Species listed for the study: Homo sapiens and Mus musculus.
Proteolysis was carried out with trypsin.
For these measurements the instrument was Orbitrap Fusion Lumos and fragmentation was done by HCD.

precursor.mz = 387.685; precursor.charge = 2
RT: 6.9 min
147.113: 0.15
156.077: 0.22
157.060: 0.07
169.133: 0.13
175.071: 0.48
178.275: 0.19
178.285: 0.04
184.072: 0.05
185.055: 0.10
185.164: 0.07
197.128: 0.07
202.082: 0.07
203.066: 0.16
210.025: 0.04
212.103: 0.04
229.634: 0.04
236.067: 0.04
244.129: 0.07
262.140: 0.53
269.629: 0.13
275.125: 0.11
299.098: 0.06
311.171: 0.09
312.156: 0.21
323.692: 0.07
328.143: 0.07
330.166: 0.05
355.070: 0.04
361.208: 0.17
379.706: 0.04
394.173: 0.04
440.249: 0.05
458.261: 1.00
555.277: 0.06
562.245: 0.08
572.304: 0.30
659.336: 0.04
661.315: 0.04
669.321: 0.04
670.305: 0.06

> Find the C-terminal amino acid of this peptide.
K, lysine.

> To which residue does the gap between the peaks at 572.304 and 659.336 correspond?
Observed difference: 87.032. Matching residue: serine (S). Residue mass: 87.032.

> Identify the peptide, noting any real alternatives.
1) DSNPVDK (0.99)

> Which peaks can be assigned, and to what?
458.261,y4
262.140,y2
175.071,a2
572.304,y5
312.156,int(PVD)
361.208,y3
203.066,b2
147.113,y1
169.133,int(PV-CO)
185.055,b2-H2O
311.171,int(NPV)
202.082,int(SN)
197.128,int(PV)
244.129,y2-H2O
555.277,y5-NH3
299.098,b3-H2O
184.072,int(SN-H2O)
440.249,y4-H2O
212.103,int(NP)
659.336,y6
229.634,y4^2

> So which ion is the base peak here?
You are looking at y4 at m/z 458.261, which corresponds to the last 4 residues (PVDK), charge 1+.